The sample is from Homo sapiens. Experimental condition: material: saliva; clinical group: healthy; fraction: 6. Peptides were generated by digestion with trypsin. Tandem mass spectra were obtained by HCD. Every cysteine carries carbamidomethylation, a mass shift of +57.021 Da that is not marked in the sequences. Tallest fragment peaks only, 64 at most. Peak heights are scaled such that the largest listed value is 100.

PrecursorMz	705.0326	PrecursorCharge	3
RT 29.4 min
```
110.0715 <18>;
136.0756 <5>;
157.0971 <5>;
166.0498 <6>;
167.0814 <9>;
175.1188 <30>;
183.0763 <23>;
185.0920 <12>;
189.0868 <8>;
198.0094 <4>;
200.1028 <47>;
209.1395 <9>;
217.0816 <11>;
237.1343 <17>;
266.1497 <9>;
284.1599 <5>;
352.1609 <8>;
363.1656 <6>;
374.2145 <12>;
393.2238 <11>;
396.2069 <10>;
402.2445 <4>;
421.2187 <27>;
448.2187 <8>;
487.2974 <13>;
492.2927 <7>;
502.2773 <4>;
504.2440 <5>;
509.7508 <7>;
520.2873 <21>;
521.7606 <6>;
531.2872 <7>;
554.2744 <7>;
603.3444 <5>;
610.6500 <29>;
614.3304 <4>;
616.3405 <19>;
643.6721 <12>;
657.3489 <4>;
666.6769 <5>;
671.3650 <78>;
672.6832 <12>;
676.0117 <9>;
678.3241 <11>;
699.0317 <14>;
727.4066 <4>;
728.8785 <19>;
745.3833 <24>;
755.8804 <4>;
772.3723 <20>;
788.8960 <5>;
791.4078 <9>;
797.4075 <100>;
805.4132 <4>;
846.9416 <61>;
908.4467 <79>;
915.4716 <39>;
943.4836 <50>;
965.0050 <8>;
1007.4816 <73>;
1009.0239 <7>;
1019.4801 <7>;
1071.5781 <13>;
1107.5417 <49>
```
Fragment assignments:
- 175.1188: y1 +R
- 603.3444: y5
- 1071.5781: y10
- 671.3650: y12²⁺ +NR
- 728.8785: y13²⁺ +D
- 797.4075: y14²⁺ +H
- 846.9416: y15²⁺ +V
- 915.4716: y16²⁺ +H
- 610.6500: y16³⁺
- 965.0050: y17²⁺ +V
- 643.6721: y17³⁺
- 672.6832: y18³⁺ +S
- 185.0920: b2 +PS
- 284.1599: b3 +V
- 421.2187: b4 +H
- 520.2873: b5 +V
- 657.3489: b6 +H
- 772.3723: b7 +D
- 521.7606: b9²⁺ +NR
- 755.8804: b14²⁺
- 805.4132: b15²⁺ +V
- 788.8960: y14-NH3²⁺
- 167.0814: b2-H2O
- 266.1497: b3-H2O
- 502.2773: b5-H2O
- 157.0971: a2
- 393.2238: a4
- 492.2927: a5
- 699.0317: p-H2O³⁺
- 209.1395: int(VH-CO)
- 237.1343: int(VH)
- 352.1609: int(VHD)
- 110.0715: imm(H)
Leading candidate: PSVHVHDNRPASNVVVTER (prob. 99%)
Modified residues: none | Precursor error: -3.1 ppm | Intensity explained: 54% | Backbone bonds with an ion: 11 of 18 | Source protein: Desmoglein-1 (DSG1, Q02413) | Location: 849-867 | Organism: Homo sapiens | Observed mass: 2112.076 Da